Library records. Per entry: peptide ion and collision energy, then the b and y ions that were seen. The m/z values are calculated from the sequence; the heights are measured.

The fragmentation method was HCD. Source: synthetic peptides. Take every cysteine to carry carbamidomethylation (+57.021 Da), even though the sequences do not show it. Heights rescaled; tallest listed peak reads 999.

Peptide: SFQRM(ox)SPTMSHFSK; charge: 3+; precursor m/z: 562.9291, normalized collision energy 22
147.11 279 y1
234.14 136 y2
235.11 209 b2
377.17 264 b6 2+
381.21 131 y3
425.70 106 b7 2+
467.73 372 y8 2+
476.22 130 b8 2+
541.74 138 b9 2+
605.30 290 y5
653.79 168 b11 2+
662.81 195 y11 2+
726.84 999 y12 2+
736.34 380 y6
753.33 206 b6
770.84 215 b13 2+
837.39 143 y7
934.45 218 y8

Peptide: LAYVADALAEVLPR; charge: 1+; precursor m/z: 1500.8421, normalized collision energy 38
175.12 201 y1
185.13 150 b2
272.17 363 y2
348.19 278 b3
385.26 175 y3
447.26 102 b4
518.30 81 b5
613.37 60 y5
633.32 168 b6
704.36 182 b7
817.45 82 b8
868.53 999 y8
888.48 63 b9

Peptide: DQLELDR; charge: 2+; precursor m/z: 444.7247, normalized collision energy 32
175.12 301 y1
244.09 509 b2
290.15 133 y2
357.18 32 b3
403.23 346 y3
532.27 637 y4
645.36 999 y5

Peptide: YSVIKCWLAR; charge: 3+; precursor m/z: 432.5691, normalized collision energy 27
175.12 53 y1
246.16 112 y2
251.10 136 b2
350.17 14 b3
353.18 22 y5 2+
359.24 112 y3
417.23 388 y6 2+
463.26 4 b4
473.77 422 y7 2+
523.30 332 y8 2+
545.32 149 y4
566.82 999 y9 2+
705.35 475 y5
751.38 9 b6
833.45 312 y6
937.46 5 b7
946.53 99 y7

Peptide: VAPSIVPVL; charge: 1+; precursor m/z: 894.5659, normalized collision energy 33
171.11 58 b2
231.17 118 y2
268.17 92 b3
328.22 999 y3
355.20 196 b4
427.29 285 y4
468.28 785 b5
567.35 331 b6
724.46 59 y7
763.47 25 b8

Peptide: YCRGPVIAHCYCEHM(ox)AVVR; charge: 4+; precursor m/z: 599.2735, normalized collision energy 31
175.12 376 y1
274.19 114 y2
317.64 180 b5 2+
324.10 81 b2
364.70 291 y6 2+
367.18 317 b6 2+
373.26 267 y3
423.72 299 b7 2+
444.29 856 y4
459.24 168 b8 2+
493.21 721 y11 3+
509.23 125 y8 2+
516.89 278 y12 3+
527.77 394 b9 2+
537.22 258 b4
590.77 957 y9 2+
591.33 454 y5
601.92 768 b14 3+
607.78 230 b10 2+
650.93 254 b15 3+
670.78 999 y10 2+
674.61 171 b16 3+
689.31 193 b11 2+
733.35 965 b6
739.31 876 y11 2+
769.33 502 b12 2+
774.83 614 y12 2+
831.37 205 y13 2+
833.85 663 b13 2+
846.43 376 b7
902.38 252 b14 2+
917.47 828 b8

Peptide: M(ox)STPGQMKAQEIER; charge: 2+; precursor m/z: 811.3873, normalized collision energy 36
175.12 385 y1
235.07 614 b2
417.25 110 y3
546.29 72 y4
595.30 95 y10 2+
643.83 823 y11 2+
674.35 248 y5
745.38 599 y6
873.48 523 y7
1004.52 485 y8
1189.60 132 y10
1286.65 999 y11

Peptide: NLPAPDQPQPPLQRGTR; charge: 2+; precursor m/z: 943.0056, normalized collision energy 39
175.12 440 y1
228.13 298 b2
325.19 214 b3
333.19 188 y3
462.77 182 y8 2+
575.33 415 y10 2+
639.36 999 y11 2+
736.36 119 b7
745.40 425 y13 2+
829.44 435 y15 2+
924.54 454 y8
1149.65 156 y10
1277.71 140 y11

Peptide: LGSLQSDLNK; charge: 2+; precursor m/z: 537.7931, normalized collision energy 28
147.11 999 y1
171.11 570 b2
258.14 474 b3
261.16 195 y2
352.68 71 y6 2+
371.23 118 b4
374.24 122 y3
409.22 157 y7 2+
452.74 185 y8 2+
489.27 177 y4
499.29 74 b5
576.30 748 y5
586.32 82 b6
704.36 768 y6
817.44 221 y7
904.47 365 y8
961.49 563 y9